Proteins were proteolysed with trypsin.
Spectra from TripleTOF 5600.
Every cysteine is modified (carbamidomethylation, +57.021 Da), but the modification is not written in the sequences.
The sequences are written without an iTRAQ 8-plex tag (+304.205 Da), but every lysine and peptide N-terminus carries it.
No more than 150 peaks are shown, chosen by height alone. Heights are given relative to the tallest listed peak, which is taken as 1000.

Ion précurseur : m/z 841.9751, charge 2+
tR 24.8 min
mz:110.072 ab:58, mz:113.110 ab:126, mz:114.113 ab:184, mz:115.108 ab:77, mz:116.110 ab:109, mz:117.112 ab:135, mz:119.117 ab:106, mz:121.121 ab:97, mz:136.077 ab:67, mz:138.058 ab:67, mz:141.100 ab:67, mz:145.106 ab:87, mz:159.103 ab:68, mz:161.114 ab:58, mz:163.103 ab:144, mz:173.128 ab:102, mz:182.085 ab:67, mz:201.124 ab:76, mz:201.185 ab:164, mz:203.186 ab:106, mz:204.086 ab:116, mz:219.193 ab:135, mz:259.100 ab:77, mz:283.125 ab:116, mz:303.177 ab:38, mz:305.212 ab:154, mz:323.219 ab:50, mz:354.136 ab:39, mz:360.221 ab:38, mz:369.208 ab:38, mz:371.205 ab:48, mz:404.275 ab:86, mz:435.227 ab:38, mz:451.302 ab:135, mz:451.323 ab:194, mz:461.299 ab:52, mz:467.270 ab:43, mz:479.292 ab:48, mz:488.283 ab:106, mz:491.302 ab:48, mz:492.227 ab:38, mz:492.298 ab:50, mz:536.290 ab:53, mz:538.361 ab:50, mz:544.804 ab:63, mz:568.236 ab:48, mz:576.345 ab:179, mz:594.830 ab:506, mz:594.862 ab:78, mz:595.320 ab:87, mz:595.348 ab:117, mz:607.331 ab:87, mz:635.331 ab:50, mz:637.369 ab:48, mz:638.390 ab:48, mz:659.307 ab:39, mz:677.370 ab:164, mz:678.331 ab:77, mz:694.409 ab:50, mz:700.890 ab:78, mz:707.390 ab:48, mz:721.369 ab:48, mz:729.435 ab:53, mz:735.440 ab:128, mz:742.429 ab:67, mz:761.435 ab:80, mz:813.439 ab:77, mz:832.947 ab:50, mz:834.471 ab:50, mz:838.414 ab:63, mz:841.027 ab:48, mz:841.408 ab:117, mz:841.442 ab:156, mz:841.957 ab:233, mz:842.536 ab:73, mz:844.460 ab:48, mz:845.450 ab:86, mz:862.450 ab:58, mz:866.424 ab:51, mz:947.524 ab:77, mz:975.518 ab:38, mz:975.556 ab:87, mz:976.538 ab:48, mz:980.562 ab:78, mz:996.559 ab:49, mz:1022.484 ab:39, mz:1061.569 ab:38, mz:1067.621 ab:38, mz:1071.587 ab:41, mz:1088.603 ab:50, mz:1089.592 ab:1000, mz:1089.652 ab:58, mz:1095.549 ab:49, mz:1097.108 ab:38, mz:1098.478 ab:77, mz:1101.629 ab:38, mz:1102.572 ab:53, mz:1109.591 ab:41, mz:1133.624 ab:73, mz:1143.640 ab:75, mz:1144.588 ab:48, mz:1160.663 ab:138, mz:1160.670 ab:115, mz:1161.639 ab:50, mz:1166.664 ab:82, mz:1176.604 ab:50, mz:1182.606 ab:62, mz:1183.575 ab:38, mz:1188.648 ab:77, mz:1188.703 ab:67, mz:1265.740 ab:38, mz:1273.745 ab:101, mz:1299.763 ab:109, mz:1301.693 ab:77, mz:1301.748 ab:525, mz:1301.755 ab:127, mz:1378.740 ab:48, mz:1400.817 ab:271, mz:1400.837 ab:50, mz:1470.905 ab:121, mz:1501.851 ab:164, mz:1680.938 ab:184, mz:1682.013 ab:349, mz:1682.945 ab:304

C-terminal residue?
Tyrosine (Y)

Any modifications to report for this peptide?
The answer is no.

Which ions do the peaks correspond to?
- reporter ion, 113.110
- reporter ion, 114.113
- reporter ion, 115.108
- reporter ion, 116.110
- reporter ion, 117.112
- reporter ion, 119.117
- reporter ion, 121.121
- Y immonium, 136.077
- y2, 283.125
- whole tag, 305.212
- b6++, 488.283
- b7-H2O++, 536.290
- b2, 576.345
- b8++, 594.830
- b11-H2O++, 742.429
- b4, 761.435
- b5-H2O, 844.460
- b5-NH3, 845.450
- b6, 975.556
- b7-H2O, 1071.587
- b7, 1089.592
- a8, 1160.670
- b8, 1188.648
- a9, 1273.745
- b9, 1301.748
- b10, 1400.817
- b11, 1501.851
- precursor, 1682.945

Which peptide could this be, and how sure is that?
RDGQTLNVLVTY (99%)

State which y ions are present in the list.
y2.